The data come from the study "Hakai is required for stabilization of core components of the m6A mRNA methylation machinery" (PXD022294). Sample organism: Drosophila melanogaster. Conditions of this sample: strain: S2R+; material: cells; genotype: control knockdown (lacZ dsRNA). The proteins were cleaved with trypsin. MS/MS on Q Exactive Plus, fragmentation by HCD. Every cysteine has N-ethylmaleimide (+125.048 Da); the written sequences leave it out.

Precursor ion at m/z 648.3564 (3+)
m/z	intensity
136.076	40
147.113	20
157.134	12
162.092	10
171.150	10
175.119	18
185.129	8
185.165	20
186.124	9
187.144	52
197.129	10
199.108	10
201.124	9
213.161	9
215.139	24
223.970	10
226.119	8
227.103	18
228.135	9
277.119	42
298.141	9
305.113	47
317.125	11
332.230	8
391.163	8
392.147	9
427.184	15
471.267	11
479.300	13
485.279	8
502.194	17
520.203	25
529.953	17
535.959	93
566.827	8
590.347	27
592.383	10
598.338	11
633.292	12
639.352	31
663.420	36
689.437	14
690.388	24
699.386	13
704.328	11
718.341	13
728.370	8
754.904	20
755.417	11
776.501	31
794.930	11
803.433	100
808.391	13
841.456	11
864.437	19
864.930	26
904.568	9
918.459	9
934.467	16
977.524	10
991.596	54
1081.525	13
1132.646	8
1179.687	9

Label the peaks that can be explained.
147.11 y1, 197.13 a2, 298.14 PEA internal, 427.18 PEAE internal, 485.28 y8++, 535.96 y14+++, 590.35 y10++, 690.39 y12++, 728.37 y6, 754.90 y13++, 794.93 y14-NH3++, 803.43 y14++, 841.46 y7, 1179.69 y10

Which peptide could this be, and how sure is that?
(pyro)-QIIPEAEPIKLNTQHTK
P(correct): 99%
Other possibilities: none